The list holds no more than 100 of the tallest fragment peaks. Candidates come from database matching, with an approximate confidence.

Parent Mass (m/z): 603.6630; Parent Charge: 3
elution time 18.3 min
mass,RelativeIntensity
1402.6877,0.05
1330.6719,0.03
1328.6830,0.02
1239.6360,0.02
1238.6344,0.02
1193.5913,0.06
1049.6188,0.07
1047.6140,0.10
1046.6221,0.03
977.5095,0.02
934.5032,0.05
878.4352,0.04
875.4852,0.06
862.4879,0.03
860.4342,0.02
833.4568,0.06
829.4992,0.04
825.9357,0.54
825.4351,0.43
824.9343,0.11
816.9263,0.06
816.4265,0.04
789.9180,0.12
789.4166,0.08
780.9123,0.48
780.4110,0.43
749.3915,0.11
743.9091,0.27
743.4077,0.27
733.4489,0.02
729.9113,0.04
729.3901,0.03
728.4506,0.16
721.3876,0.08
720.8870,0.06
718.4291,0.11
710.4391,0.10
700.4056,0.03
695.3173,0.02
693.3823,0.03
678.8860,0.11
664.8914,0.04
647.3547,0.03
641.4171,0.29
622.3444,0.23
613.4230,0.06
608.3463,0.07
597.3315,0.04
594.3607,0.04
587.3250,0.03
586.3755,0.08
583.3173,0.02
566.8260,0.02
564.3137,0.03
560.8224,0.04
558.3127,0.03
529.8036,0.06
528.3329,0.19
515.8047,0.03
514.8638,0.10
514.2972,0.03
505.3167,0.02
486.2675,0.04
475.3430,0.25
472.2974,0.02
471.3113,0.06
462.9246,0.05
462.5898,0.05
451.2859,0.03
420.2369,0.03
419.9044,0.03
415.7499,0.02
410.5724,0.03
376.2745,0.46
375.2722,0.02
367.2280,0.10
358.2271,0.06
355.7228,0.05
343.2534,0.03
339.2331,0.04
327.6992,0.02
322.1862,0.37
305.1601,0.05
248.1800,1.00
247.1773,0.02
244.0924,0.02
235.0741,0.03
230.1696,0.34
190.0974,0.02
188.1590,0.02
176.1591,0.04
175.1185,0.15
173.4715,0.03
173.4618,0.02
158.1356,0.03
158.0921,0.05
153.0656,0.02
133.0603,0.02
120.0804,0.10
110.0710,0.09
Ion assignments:
y1	376.2745
y2	475.3430
y4	718.4291
y5	833.4568
y6	934.5032
b1	358.2271
b2	471.3113
b3	528.3329
b4	641.4171
b5	728.4506
b6	875.4852
y3-NH3	586.3755
y5-NH3	816.4265
b5-H2O	710.4391
a4	613.4230
tag ion	230.1696
Candidate: (tmt)-QLGLSM(ox)TDDQVK(tmt)
How sure: 99%
Mods: a TMT 6/10/11-plex tag on the N-terminus, oxidation on M6 and a TMT 6/10/11-plex tag on K12
Formula: C71[13C]8H135N17[15N]2O26S
Error: -4.6 ppm
Bond coverage: 10 of 11
Protein's organism: Chaetomium thermophilum

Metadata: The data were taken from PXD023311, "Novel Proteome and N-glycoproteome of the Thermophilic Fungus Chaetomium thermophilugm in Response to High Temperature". Species: Thermochaetoides thermophila. Conditions of this sample: strain: CGMCC 3.17990; material: mycelium; medium: CCM medium; time: 3 days growth; temperature: 30, 50 and 55 °C mixed in one TMT set; fraction: 14. Peptides were generated by digestion with trypsin. Mass spectrometer Q Exactive Plus, fragmentation HCD.